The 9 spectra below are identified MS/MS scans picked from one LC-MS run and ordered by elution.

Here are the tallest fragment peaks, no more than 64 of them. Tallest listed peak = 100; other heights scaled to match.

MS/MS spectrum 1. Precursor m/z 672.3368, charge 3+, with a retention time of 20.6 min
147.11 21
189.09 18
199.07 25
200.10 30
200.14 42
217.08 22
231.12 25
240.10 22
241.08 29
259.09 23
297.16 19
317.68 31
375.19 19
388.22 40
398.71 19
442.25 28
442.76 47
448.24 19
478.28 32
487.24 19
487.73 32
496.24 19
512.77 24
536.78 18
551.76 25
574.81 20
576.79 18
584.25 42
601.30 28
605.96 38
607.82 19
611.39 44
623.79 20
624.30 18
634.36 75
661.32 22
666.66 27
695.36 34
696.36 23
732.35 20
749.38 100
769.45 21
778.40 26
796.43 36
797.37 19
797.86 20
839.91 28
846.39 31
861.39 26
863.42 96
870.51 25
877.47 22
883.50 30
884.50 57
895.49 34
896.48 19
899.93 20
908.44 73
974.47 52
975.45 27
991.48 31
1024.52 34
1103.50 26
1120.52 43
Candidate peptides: {"AKHNLMTVEQNN[Deamidated]GSSQKK": "confident"}
What each peak is:
147.11 → y(1)
200.14 → b(2)
317.68 → y(6)++
375.19 → y(7)++
398.71 → b(7)++
448.24 → b(8)++
487.24 → y(9)-H2O++
487.73 → y(9)-NH3++
496.24 → y(9)++
512.77 → b(9)++
551.76 → y(10)-H2O++
576.79 → b(10)++
601.30 → y(11)-H2O++
605.96 → y(16)+++
634.36 → y(6)
666.66 → parent-NH3+++
695.36 → b(6)
732.35 → y(7)-NH3
749.38 → y(7)
778.40 → b(7)-H2O
796.43 → b(7)
797.86 → b(15)-H2O++
839.91 → y(15)++
846.39 → y(8)-NH3
863.42 → y(8)
877.47 → b(8)-H2O
895.49 → b(8)
899.93 → y(16)-NH3++
908.44 → y(16)++
974.47 → y(9)-NH3
991.48 → y(9)
1024.52 → b(9)
1103.50 → y(10)-NH3
1120.52 → y(10)

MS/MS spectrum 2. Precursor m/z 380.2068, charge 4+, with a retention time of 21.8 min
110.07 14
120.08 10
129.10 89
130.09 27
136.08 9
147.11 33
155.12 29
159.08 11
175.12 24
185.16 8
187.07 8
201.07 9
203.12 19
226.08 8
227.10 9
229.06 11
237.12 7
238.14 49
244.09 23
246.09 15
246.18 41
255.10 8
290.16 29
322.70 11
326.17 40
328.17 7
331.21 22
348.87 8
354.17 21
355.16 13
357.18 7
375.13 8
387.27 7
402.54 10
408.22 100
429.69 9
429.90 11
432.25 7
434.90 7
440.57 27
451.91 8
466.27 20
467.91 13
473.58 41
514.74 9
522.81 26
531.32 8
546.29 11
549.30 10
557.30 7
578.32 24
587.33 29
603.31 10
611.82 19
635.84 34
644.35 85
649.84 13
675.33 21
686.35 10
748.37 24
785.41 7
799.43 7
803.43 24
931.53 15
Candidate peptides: {"VMNEIKKENGEVK": "confident"}
What each peak is:
129.10 → y(1)-H2O
130.09 → y(1)-NH3
147.11 → y(1)
203.12 → a(2)
246.18 → y(2)
348.87 → y(9)+++
357.18 → internal NEI
375.13 → internal MNE
429.90 → y(11)+++
432.25 → y(4)
466.27 → y(8)++
473.58 → y(12)+++
522.81 → y(9)++
546.29 → y(5)
578.32 → y(10)-H2O++
587.33 → y(10)++
635.84 → y(11)-NH3++
644.35 → y(11)++
675.33 → y(6)
686.35 → b(12)++
785.41 → y(7)-H2O
803.43 → y(7)
931.53 → y(8)

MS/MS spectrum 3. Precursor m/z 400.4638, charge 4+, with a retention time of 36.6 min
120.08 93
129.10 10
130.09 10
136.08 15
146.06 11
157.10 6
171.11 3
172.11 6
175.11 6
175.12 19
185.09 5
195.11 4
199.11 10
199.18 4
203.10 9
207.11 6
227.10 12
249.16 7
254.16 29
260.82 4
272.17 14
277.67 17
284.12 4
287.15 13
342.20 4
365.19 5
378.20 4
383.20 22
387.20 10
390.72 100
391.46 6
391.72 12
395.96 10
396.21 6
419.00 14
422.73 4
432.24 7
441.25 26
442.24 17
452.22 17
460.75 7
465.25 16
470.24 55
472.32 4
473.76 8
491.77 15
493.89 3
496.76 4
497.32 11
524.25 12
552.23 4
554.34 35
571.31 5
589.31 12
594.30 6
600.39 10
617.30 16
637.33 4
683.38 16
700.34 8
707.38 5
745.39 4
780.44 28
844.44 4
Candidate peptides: {"RPESFTTPEGPKPR": "confident"}
What each peak is:
120.08 → imm. F
171.11 → internal TP-CO
175.11 → internal TT-CO
175.12 → y(1)
185.09 → internal TT-H2O
199.11 → internal TP
203.10 → internal TT
227.10 → internal PE
249.16 → y(4)++
254.16 → b(2)
260.82 → y(7)+++
272.17 → y(2)
277.67 → y(5)++
284.12 → internal PEG
342.20 → y(6)++
365.19 → b(3)-H2O
383.20 → b(3)
390.72 → y(7)++
395.96 → parent-H2O++++
396.21 → parent-H2O++++ iso1
432.24 → y(8)-H2O++
441.25 → y(8)++
442.24 → a(4)
452.22 → b(4)-H2O
470.24 → b(4)
491.77 → y(9)++
497.32 → y(4)
554.34 → y(5)
589.31 → a(5)
617.30 → b(5)
683.38 → y(6)
700.34 → b(6)-H2O
780.44 → y(7)

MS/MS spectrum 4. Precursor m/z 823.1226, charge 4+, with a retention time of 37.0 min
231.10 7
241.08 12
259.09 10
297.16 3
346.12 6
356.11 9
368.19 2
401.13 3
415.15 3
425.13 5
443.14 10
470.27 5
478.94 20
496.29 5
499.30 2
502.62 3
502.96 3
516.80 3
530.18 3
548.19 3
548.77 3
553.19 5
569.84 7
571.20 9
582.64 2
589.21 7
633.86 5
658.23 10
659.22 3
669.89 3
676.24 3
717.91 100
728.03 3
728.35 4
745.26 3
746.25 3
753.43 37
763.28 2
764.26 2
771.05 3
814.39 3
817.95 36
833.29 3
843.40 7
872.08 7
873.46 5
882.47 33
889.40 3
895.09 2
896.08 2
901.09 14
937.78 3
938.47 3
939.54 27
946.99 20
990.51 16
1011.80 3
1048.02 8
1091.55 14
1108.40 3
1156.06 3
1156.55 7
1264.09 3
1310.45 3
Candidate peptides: {"EEDSQSSSEESDSEEEAPAQAKPSGKAPQVR": "confident"}
What each peak is:
231.10 → a(2)
241.08 → b(2)-H2O
259.09 → b(2)
297.16 → internal PAQ
346.12 → a(3)
356.11 → b(3)-H2O
368.19 → internal APAQ
443.14 → b(4)-H2O
470.27 → y(9)++
478.94 → y(14)+++
496.29 → internal PAQAK
499.30 → y(4)
502.62 → y(15)+++
502.96 → y(15)+++ iso1
569.84 → y(11)++
571.20 → b(5)-H2O
589.21 → b(5)
633.86 → y(12)++
658.23 → b(6)-H2O
659.22 → b(6)-NH3
676.24 → b(6)
717.91 → y(14)++
728.03 → y(21)+++
745.26 → b(7)-H2O
746.25 → b(7)-NH3
753.43 → y(15)++
763.28 → b(7)
771.05 → y(22)+++
817.95 → y(16)++
833.29 → b(8)-NH3
872.08 → y(25)+++
873.46 → y(17)-H2O++
882.47 → y(17)++
901.09 → y(26)+++
938.47 → y(18)-NH3++
939.54 → y(9)
946.99 → y(18)++
990.51 → y(19)++
1048.02 → y(20)++
1091.55 → y(21)++
1108.40 → b(10)
1156.06 → y(22)++
1264.09 → y(24)++
1310.45 → b(12)

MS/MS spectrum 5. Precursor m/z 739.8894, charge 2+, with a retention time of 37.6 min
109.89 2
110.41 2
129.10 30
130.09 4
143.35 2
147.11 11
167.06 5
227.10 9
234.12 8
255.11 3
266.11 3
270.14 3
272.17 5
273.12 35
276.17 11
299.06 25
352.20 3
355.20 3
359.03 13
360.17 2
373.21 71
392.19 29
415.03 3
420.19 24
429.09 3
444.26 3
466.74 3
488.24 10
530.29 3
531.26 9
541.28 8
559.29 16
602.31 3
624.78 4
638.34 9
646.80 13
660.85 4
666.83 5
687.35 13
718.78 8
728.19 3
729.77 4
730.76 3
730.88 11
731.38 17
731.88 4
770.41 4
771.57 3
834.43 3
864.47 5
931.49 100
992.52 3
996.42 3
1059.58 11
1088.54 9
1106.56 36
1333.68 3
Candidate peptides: {"ASNFKPFAKDPEK": "confident"}
What each peak is:
129.10 → y(1)-H2O
130.09 → y(1)-NH3
147.11 → y(1)
227.10 → internal PE
255.11 → b(3)-H2O
273.12 → b(3)
276.17 → internal FK
355.20 → y(3)-H2O
373.21 → y(3)
392.19 → a(4)
420.19 → b(4)
444.26 → internal KPFA
488.24 → y(4)
530.29 → y(9)++
531.26 → b(5)-NH3
559.29 → internal PFAKD
602.31 → b(11)++
660.85 → y(11)++
666.83 → b(12)++
730.88 → parent-H2O++
731.38 → parent-H2O++ iso1
834.43 → y(7)
931.49 → y(8)
1059.58 → y(9)
1088.54 → b(10)-H2O
1106.56 → b(10)

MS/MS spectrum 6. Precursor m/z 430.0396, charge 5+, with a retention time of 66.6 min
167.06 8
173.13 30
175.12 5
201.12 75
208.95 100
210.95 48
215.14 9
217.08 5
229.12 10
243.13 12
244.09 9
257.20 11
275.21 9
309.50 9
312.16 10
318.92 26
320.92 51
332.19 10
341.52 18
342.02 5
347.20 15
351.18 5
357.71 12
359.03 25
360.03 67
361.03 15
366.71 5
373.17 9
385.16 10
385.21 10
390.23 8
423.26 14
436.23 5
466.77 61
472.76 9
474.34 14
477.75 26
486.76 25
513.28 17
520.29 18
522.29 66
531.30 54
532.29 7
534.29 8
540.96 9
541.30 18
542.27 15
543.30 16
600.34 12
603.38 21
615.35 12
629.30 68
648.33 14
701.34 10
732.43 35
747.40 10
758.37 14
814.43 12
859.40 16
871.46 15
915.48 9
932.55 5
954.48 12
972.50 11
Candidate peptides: {"KKVDDDLGTIESLEEAKKK": "confident"}
What each peak is:
257.20 → b(2)
275.21 → y(2)
351.18 → b(6)++
357.71 → y(6)-H2O++
366.71 → y(6)++
423.26 → y(7)++
436.23 → b(8)++
466.77 → y(8)++
474.34 → y(4)
477.75 → b(9)-H2O++
486.76 → b(9)++
522.29 → y(9)-H2O++
531.30 → y(9)++
534.29 → b(10)-H2O++
543.30 → b(10)++
603.38 → y(5)
701.34 → b(6)
732.43 → y(6)
814.43 → b(7)
871.46 → b(8)
932.55 → y(8)
954.48 → b(9)-H2O
972.50 → b(9)

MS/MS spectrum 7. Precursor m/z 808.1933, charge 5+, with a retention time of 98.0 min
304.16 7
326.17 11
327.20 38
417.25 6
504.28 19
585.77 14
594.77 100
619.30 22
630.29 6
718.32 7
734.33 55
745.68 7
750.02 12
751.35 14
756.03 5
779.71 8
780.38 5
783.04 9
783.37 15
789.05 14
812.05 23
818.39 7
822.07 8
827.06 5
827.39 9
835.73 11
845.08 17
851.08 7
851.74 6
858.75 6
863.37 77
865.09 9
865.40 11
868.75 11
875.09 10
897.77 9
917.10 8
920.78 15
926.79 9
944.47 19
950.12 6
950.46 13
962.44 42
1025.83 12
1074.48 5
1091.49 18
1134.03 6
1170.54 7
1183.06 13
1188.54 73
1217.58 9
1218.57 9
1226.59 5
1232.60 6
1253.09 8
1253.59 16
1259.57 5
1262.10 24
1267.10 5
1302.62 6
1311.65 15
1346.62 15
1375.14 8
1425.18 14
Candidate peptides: {"NLVGETNEETSMRNPDRPTHLSLVSAPEVEDDSLER": "fairly confident"}
What each peak is:
304.16 → y(2)
326.17 → internal PEV
327.20 → b(3)
417.25 → y(3)
504.28 → y(4)
585.77 → y(10)-H2O++
594.77 → y(10)++
619.30 → y(5)
630.29 → y(11)++
734.33 → y(6)
827.06 → b(22)+++
827.39 → b(22)+++ iso1
863.37 → y(7)
897.77 → b(24)+++
926.79 → b(25)+++
950.46 → b(26)+++
962.44 → y(8)
1025.83 → b(28)+++
1091.49 → y(9)
1188.54 → y(10)
1218.57 → y(32)+++
1259.57 → y(11)
1346.62 → y(12)
1425.18 → b(26)++

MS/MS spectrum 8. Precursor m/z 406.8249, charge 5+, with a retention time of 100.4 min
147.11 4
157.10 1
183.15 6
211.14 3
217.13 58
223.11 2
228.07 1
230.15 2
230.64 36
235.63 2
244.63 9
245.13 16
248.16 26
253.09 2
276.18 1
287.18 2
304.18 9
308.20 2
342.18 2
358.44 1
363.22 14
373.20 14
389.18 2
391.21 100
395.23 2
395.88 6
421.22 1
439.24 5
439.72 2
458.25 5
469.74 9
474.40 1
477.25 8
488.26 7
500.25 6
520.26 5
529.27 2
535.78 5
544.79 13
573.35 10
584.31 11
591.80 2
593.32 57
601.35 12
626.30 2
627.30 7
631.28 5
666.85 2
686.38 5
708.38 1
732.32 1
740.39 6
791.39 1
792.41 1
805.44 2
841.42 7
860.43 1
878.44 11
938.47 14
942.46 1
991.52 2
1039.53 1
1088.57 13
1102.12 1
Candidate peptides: {"RFSPIPFPPLSYKHDTK": "confident"}
What each peak is:
147.11 → y(1)
183.15 → internal PI-CO
211.14 → internal PI
217.13 → internal PF-CO
230.15 → y(2)-H2O
235.63 → b(4)-H2O++
244.63 → b(4)++
245.13 → internal PF
248.16 → y(2)
253.09 → internal HD
276.18 → a(2)
304.18 → b(2)
308.20 → internal PIP
342.18 → internal PFP
363.22 → a(3)
373.20 → b(3)-H2O
391.21 → b(3)
395.23 → internal SPIP
395.88 → y(10)+++
439.24 → internal PFPP
439.72 → y(7)++
477.25 → y(12)+++
488.26 → b(4)
500.25 → y(4)
535.78 → y(9)-H2O++
544.79 → y(9)++
573.35 → a(5)
584.31 → b(5)-NH3
593.32 → y(10)++
601.35 → b(5)
666.85 → y(11)++
686.38 → internal PPLSYK
860.43 → y(7)-H2O
878.44 → y(7)
991.52 → y(8)
1088.57 → y(9)

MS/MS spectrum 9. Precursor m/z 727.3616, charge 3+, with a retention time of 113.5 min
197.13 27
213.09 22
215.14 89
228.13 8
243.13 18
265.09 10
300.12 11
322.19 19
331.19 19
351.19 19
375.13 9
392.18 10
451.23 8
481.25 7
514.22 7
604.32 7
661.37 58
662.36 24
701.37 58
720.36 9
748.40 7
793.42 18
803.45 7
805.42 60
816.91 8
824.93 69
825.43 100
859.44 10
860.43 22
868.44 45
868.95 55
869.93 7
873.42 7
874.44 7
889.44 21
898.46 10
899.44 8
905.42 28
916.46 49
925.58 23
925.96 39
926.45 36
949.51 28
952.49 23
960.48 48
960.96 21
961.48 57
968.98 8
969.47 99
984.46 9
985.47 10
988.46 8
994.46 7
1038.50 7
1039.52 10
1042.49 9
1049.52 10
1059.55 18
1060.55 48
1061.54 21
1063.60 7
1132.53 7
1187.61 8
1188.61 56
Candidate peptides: {"ELSN[Deamidated]SPLRENSFGSPLEFR": "fairly confident", "ELSNSPLREN[Deamidated]SFGSPLEFR": "doubtful"}
The fragments leave the site open.
What each peak is (top candidate):
215.14 → a(2)
243.13 → b(2)
300.12 → internal N[Deamidated]SP
322.19 → y(2)
331.19 → y(5)++
451.23 → y(3)
514.22 → b(5)-H2O
661.37 → y(5)
748.40 → y(6)
805.42 → y(7)
824.93 → y(14)++
825.43 → y(14)++ iso1
859.44 → y(15)-H2O++
868.44 → y(15)++
868.95 → y(15)++ iso1
898.46 → b(8)
925.96 → y(16)++
952.49 → y(8)
960.96 → y(17)-NH3++
969.47 → y(17)++
1039.52 → y(9)

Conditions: The sample analysed here came from Homo sapiens. Recorded for this sample: strain: HEK293T; material: cells. Digestion: trypsin. How were the ions fragmented? By HCD.